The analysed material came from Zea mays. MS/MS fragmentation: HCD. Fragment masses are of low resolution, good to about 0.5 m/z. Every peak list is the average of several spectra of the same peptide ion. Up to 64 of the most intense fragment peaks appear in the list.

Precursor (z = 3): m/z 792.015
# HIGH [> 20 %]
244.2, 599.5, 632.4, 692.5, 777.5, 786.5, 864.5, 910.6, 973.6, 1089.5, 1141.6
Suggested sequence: QSS(ph)ATHDAIDKNYSGSSAEGLR (confidence 0.15); alternatively QS(ph)SATHDAIDKNYSGSSAEGLR (confidence 0.15); alternatively QSSATHDAIDKNYS(ph)GSSAEGLR (confidence 0.15); alternatively QSSATHDAIDKNYSGS(ph)SAEGLR (confidence 0.10)
The site of the modification is ambiguous.
Interpreted peaks (first sequence):
parent-H2O^3+ 786.5
y6 632.4
y13^2+ 692.5
y17^2+ 910.6